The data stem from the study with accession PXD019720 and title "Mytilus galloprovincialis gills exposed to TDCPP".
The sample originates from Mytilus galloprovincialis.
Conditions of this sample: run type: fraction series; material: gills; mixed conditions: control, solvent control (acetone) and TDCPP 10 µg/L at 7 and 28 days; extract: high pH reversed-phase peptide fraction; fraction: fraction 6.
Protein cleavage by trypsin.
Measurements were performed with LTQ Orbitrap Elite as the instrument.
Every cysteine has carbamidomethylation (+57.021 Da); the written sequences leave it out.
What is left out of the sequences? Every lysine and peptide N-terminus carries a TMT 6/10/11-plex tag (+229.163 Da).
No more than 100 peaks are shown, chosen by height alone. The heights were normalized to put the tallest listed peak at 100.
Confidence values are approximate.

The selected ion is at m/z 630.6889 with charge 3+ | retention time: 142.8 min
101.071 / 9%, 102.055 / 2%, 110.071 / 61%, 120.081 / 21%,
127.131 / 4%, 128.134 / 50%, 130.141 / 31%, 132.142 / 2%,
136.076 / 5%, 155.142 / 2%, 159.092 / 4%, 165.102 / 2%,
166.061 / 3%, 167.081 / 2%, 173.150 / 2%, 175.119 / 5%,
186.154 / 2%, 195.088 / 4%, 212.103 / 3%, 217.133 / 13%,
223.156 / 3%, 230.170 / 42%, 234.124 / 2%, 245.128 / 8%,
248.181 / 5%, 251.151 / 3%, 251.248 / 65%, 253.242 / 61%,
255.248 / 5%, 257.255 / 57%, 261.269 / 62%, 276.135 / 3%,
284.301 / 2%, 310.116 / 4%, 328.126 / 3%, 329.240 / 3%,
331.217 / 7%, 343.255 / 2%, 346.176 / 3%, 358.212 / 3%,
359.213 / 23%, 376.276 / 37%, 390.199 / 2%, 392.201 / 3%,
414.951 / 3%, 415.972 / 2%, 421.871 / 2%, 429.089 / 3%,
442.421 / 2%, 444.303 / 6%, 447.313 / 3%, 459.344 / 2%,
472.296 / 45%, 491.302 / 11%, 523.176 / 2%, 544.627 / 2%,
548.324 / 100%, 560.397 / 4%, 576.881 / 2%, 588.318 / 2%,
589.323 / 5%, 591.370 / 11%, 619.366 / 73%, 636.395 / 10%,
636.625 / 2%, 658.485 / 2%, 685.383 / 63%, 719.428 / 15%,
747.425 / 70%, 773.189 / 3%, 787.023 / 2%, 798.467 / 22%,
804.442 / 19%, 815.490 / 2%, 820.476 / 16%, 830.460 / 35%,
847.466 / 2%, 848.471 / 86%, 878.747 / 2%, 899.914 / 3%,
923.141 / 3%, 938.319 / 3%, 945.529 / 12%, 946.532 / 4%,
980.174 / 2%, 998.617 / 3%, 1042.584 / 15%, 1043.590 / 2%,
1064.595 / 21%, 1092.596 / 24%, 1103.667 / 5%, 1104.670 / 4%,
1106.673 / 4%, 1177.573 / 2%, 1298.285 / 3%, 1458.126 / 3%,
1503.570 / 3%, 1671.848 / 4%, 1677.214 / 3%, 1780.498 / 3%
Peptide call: ELFQTPFLHGDK [99%]
Calculated monoisotopic mass: 1889.0453 Da
Error: -0.2 ppm
Bond coverage: 11 of 11
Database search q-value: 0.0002
Measured neutral mass: 1889.045 Da
Order taken from the database: none
Peak annotations: 101.071 -> immonium Q, 102.055 -> immonium E, 110.071 -> immonium H, 120.081 -> immonium F, 127.131 -> reporter ion, 128.134 -> reporter ion, 130.141 -> reporter ion, 195.088 -> HG internal, 217.133 -> PF-CO internal, 223.156 -> LH-CO internal, 230.170 -> whole tag, 245.128 -> PF internal, 251.151 -> LH internal, 276.135 -> FQ internal, 310.116 -> HGD internal, 331.217 -> a1+, 346.176 -> TPF internal, 358.212 -> PFL internal, 359.213 -> b1+, 376.276 -> y1+, 444.303 -> a2+, 472.296 -> b2+, 491.302 -> y2+, 548.324 -> y3+, 591.370 -> a3+, 619.366 -> b3+, 685.383 -> y4+, 719.428 -> a4+, 747.425 -> b4+, 798.467 -> y5+, 820.476 -> a5+, 830.460 -> b5-H2O+, 848.471 -> b5+, 945.529 -> b6+, 946.532 -> b6+ isotope, 1042.584 -> y7+, 1043.590 -> y7+ isotope, 1064.595 -> a7+, 1092.596 -> b7+